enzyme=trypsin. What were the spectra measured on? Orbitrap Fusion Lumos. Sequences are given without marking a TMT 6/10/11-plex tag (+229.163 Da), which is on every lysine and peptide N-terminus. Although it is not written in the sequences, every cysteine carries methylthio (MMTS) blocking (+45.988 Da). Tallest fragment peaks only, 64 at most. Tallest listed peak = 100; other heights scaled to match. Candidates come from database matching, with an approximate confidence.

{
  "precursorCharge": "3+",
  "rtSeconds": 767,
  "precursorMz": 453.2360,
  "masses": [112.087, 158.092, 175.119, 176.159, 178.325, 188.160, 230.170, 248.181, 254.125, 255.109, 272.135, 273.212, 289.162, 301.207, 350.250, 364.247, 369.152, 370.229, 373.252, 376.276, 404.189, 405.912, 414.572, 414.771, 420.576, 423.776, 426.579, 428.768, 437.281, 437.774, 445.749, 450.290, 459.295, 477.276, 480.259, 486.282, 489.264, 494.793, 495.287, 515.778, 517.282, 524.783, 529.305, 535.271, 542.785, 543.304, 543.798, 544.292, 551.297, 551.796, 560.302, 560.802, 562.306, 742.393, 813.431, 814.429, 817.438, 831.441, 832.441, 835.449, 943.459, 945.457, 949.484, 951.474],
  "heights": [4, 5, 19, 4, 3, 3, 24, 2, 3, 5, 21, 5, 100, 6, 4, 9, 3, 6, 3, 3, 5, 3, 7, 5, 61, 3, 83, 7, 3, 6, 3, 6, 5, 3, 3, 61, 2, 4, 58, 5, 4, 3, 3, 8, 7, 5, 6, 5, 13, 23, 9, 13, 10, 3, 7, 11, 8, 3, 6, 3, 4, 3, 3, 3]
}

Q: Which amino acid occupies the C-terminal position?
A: R (arginine).

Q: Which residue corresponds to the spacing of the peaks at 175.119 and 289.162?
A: That is a gap of 114.043, so it matches asparagine (N) (residue mass 114.043).

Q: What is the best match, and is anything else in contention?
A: AS[+79.9663]KEDNR (confidence 99%)

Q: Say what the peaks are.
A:
175.119: y1
289.162: y2
404.189: y3
445.749: y5++
301.207: b1
535.271: b5++
158.092: y1-NH3
272.135: y2-NH3
480.259: y6-H3PO4++
370.229: b2-H3PO4
364.247: b3-H3PO4++
428.768: b4-H3PO4++
486.282: b5-H3PO4++
543.304: b6-H3PO4++
273.212: a1
420.576: precursor-H3PO4+++
112.087: Imm-R-NH3
230.170: cleaved tag

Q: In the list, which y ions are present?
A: y1, y2, y3 and y5.

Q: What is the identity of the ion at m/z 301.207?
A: That's b1 at m/z 301.207, in other words the first residue (A), charge 1+.